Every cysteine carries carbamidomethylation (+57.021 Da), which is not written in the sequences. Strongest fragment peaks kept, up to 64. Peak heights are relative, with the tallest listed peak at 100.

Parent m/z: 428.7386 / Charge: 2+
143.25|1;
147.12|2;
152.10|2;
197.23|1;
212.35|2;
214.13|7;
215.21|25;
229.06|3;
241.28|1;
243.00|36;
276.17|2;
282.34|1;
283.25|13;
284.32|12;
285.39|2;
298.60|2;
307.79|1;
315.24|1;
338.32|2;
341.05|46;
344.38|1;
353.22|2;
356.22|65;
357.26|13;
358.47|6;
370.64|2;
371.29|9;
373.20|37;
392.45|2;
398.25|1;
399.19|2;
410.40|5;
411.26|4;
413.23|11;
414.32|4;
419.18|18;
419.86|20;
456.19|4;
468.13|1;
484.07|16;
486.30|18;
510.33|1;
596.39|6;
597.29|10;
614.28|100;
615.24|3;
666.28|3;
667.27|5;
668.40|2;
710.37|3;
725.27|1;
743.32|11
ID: LEQIPEK
How sure: high
Modifications: none; Formula: C38H65N9O13; Monoisotopic mass: 855.4702 Da; Error: -8.8 ppm; Share of listed intensity explained: 55%; Bonds covered: 5 of 6; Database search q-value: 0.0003; Precursor neutral mass: 855.463 Da; Order taken from the database: P5-E6
Peak annotations: 614.28 -> y5, 373.20 -> y3, 243.00 -> b2, 215.21 -> a2, 419.86 -> parent-H2O++, 486.30 -> y4, 484.07 -> b4, 743.32 -> y6, 597.29 -> y5-NH3, 371.29 -> b3, 596.39 -> y5-H2O, 456.19 -> a4, 615.24 -> y5 isotope, 710.37 -> b6

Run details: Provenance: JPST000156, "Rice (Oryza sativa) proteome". The sample was prepared from Oryza sativa. Sample conditions: material: undifferentiated cultured cells; extract: tryptic digest; fraction: IEF fraction 1. Protease used: trypsin. Instrument used: LTQ Orbitrap. Expect fragment mass errors of up to 0.5 m/z.